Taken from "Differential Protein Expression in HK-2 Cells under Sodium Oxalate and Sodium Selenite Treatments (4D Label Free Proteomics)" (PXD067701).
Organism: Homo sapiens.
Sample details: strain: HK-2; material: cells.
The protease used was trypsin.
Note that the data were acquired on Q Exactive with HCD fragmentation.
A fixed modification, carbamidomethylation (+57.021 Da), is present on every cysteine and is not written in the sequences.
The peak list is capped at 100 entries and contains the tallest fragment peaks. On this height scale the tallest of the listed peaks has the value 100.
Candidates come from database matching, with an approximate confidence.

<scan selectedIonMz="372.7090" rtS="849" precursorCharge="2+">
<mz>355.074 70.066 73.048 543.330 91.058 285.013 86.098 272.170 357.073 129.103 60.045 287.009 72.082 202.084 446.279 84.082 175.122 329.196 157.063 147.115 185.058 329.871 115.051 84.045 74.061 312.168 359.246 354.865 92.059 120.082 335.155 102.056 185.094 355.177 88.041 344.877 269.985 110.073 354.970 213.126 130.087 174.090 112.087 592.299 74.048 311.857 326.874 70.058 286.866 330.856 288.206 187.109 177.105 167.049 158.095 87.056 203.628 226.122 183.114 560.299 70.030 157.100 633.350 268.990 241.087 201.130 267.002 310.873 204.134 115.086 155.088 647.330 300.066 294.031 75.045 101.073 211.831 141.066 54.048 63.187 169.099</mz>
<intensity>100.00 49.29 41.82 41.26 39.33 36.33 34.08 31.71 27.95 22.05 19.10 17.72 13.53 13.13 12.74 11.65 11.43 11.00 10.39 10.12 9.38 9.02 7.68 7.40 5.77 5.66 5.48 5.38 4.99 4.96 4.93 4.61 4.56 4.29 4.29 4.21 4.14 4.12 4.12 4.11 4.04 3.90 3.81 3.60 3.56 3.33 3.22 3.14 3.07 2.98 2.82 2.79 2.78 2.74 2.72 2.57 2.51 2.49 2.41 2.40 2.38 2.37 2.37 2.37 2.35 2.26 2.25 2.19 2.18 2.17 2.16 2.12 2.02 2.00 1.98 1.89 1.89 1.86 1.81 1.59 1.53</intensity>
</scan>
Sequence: SNPSALR
Posterior probability: 95%
Formula: C30H53N11O11
Calculated monoisotopic mass: 743.3926 Da
Bonds covered: 6 of 6
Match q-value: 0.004
Protein match: Transitional endoplasmic reticulum ATPase (VCP, P55072)
Residues: 459-465
Measured neutral mass: 743.403 Da
Cleavage: one end was not made by the enzyme
Fragment ions: y1 +R at 175.122 | y2 +L at 288.206 | y3 +A at 359.246 | y4 +S at 446.279 | y5 +P at 543.330 | y5++ at 272.170 | y6++ +N at 329.196 | b2 +SN at 202.084 | y1-NH3 at 158.095 | b2-NH3 at 185.058 | a1 at 60.045 | a2 at 174.090 | immonium P at 70.066 | immonium L/I at 86.098 | immonium N at 87.056 | immonium R-NH3 at 112.087